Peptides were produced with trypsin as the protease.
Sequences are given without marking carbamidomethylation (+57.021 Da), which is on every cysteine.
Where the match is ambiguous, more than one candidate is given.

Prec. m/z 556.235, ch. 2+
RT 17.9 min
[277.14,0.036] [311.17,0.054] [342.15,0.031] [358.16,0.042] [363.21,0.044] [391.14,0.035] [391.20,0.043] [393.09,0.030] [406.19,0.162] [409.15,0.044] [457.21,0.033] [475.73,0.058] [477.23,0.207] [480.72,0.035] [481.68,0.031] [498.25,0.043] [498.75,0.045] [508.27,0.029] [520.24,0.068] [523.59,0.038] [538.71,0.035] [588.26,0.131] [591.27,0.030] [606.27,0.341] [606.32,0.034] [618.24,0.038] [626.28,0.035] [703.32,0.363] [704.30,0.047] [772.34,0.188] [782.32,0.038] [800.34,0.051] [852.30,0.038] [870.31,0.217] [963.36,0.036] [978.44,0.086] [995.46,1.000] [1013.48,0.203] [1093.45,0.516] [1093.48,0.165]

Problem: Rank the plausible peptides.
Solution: QLS[+79.9663]PEACAR
Estimated probability: 99%
Also possible: none

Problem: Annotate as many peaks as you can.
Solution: [(311.17, "b3-H3PO4"), (391.14, "b3-H2O"), (406.19, "y3"), (409.15, "b3"), (477.23, "y4"), (588.26, "y5-H2O"), (606.27, "y5"), (703.32, "y6"), (772.34, "y7-H3PO4"), (852.30, "y7-H2O"), (870.31, "y7")]

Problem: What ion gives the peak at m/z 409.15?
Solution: Peak at m/z 409.15, assigned b3: the first 3 residues (QLS), charge 1+.